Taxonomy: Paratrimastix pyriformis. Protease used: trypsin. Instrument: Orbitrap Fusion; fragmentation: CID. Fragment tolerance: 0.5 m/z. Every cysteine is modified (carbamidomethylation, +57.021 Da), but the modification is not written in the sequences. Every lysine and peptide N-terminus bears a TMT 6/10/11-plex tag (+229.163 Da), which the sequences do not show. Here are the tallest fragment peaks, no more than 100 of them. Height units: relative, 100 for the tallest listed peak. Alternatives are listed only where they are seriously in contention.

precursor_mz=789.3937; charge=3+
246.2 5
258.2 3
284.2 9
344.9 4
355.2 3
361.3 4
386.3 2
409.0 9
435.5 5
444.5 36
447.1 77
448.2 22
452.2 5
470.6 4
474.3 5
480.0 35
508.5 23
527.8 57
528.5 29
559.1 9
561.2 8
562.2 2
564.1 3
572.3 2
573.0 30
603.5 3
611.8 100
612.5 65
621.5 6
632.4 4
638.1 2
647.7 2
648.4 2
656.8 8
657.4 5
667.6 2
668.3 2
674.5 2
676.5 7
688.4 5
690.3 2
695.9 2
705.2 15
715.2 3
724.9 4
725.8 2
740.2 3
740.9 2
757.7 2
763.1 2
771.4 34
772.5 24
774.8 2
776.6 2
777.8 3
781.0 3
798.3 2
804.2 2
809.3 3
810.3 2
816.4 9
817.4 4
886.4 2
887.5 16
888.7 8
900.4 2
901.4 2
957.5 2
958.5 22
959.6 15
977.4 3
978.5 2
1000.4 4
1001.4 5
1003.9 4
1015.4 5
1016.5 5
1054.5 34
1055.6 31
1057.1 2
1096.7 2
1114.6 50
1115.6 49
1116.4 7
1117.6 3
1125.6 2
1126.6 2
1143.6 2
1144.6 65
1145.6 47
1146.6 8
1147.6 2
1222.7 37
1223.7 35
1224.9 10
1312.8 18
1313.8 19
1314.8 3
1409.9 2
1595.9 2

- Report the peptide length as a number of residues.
  21 residues in total.

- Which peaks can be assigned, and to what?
  246.2 y2
361.3 y3
386.3 y7²⁺
409.0 b5²⁺
444.5 b2
474.3 y4
508.5 b8²⁺
527.8 y10²⁺
573.0 b9²⁺
603.5 y5
611.8 y12²⁺
621.5 b10²⁺
674.5 y6
676.5 y13²⁺
688.4 b4
705.2 y14²⁺
771.4 y7
816.4 b5
817.4 b5 13C
887.5 b6
888.7 b6 13C
900.4 y8
957.5 y9
958.5 b7
959.6 b7 13C
1015.4 b8
1054.5 y10
1096.7 b20²⁺
1125.6 y11
1144.6 b9
1145.6 b9 13C
1222.7 y12
1223.7 y12 13C
1312.8 b11
1313.8 b11 13C
1409.9 b12
1595.9 b14

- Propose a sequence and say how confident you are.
  TLDEQAAGEPAPGEPAELDAR
Reliability: 99%

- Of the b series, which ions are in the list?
  b2, b4, b5, b6, b7, b8, b9, b10, b11, b12, b14 and b20.

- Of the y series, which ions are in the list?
  y2, y3, y4, y5, y6, y7, y8, y9, y10, y11, y12, y13 and y14.

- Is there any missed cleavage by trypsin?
  No, none.

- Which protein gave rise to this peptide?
  RNA recognition motif protein (PAPYR_944, A0ABQ8UX42), residues 71 to 91.